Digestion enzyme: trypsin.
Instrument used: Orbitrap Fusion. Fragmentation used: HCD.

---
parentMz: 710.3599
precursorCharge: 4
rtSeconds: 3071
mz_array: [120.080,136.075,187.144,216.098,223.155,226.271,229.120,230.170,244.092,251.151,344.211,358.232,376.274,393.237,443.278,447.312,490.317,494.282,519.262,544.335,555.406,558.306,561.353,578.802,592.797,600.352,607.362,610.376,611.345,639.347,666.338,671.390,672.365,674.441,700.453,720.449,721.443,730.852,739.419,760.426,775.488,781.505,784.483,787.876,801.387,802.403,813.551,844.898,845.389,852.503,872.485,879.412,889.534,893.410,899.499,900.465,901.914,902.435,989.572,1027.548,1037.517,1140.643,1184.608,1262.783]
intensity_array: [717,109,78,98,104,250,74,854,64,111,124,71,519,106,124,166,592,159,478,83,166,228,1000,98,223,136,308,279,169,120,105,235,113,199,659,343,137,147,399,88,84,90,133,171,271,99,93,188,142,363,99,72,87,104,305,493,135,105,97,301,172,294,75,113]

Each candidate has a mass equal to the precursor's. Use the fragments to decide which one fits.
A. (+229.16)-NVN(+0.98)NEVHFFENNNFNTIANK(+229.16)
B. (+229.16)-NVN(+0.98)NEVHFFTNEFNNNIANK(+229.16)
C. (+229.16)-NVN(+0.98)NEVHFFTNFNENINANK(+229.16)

Answer A: (+229.16)-NVN(+0.98)NEVHFFENNNFNTIANK(+229.16).

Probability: 95%
Annotation: 561.35 -> y3, 230.17 -> tag ion, 120.08 -> F immonium, 490.32 -> y2, 376.27 -> y1, 900.47 -> b6, 519.26 -> b7++, 801.39 -> b5, 558.31 -> b3, 592.80 -> b8++, 674.44 -> y4, 844.90 -> b12++, 1037.52 -> b7, 787.88 -> b11++, 730.85 -> b10++, 901.91 -> b13++, 443.28 -> b2, 344.21 -> b1, 666.34 -> b9++, 893.41 -> b13-NH3++, 216.10 -> internal NT, 889.53 -> y6, 775.49 -> y5, 544.34 -> y3-NH3, 1184.61 -> b8, 229.12 -> internal EV, 244.09 -> internal NE